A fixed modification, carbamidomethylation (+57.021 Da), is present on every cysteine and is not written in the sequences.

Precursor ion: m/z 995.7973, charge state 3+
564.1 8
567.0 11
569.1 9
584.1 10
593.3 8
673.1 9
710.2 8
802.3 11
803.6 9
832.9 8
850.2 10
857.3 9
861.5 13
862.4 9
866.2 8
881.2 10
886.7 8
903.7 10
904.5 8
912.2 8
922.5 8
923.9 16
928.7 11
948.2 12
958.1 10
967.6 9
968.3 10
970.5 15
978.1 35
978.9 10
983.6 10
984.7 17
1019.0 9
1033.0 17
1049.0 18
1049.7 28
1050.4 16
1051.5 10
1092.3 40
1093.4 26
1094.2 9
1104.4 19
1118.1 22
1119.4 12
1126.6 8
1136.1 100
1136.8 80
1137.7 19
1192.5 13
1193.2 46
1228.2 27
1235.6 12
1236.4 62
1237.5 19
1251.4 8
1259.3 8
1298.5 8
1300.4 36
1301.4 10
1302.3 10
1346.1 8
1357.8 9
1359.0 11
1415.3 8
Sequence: EAADQSLSSYQTAM[+15.9949]STATTDLSSTHPIR (confidence 90%)
Theoretical neutral mass: 2984.3669 Da
Mass error: +1.1 ppm
Bond coverage: 10 of 27
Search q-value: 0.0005
Species: Ceratopteris richardii
Precursor neutral mass: 2984.370 Da
Fragment assignments: 564.1 -> y10^2 | 802.3 -> b8 | 903.7 -> y17^2 | 967.6 -> y18^2 | 1049.0 -> y19^2 | 1092.3 -> y20^2 | 1126.6 -> y10 | 1136.1 -> y21^2 | 1192.5 -> y22^2 | 1236.4 -> y23^2 | 1300.4 -> y24^2 | 1357.8 -> y25^2

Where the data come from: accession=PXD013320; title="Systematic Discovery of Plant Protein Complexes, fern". The sample originates from Ceratopteris richardii. Proteins were proteolysed with trypsin. Instrument = Orbitrap Fusion. MS2 resolution: low (0.5 m/z tolerance).